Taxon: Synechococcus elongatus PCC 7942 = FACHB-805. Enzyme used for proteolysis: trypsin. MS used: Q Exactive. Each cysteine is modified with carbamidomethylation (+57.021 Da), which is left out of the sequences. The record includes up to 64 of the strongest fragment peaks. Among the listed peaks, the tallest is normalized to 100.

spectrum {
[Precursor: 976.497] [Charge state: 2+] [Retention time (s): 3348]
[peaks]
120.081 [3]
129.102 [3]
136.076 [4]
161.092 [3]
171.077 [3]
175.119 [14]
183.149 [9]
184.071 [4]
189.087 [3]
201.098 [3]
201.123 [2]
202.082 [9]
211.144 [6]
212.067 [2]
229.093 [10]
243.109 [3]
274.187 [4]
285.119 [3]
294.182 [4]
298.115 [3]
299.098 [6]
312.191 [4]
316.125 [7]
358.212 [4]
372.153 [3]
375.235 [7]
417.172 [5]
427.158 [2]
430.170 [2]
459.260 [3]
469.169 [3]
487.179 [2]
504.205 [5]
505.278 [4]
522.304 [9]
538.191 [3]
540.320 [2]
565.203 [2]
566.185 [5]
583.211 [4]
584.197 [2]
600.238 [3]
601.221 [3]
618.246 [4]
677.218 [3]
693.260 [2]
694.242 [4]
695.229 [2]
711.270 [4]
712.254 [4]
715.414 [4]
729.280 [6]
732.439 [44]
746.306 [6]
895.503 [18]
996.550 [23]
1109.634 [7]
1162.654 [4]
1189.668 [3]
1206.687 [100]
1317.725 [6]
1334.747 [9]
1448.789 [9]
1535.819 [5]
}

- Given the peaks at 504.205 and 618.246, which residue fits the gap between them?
  Peak-to-peak difference 114.041; matches asparagine (N), residue mass 114.043.

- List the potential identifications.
  TSNNSNQPITYPIFTVR
Confidence in the match: 0.99

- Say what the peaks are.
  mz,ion
1206.687,y10
732.439,y6
996.550,y8
895.503,y7
175.119,y1
229.093,int. NN
1334.747,y11
183.149,int. PI-CO
522.304,y4
202.082,int. SN
1448.789,y12
316.125,int. SNN
375.235,y3
1109.634,y9
211.144,int. PI
746.306,b7
1317.725,y11-NH3
729.280,b7-NH3
1535.819,y13
504.205,b5
417.172,b4
294.182,int. PIT-H2O
715.414,y6-NH3
358.212,y3-NH3
618.246,b6
184.071,int. SN-H2O
274.187,y2
136.076,Y immonium
312.191,int. PIT
505.278,y4-NH3
285.119,b3-H2O
601.221,b6-NH3
189.087,b2
201.098,int. NN-CO
298.115,int. SNN-H2O
600.238,b6-H2O
459.260,int. PIFT
243.109,int. NQ
161.092,a2
120.081,F immonium
1189.668,y10-NH3
171.077,b2-H2O
487.179,b5-NH3
430.170,int. NNSN
201.123,int. TV

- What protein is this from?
  Cytochrome b559 subunit beta (psbF, Q8KPP2), residues 2 to 18.

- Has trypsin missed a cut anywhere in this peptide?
  Missed cleavages: none.

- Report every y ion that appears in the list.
  y1, y2, y3, y4, y6, y7, y8, y9, y10, y11, y12 and y13.

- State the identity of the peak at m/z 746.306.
  The ion b7 gives the peak at m/z 746.306; it corresponds to the first 7 residues (TSNNSNQ), charge 1+.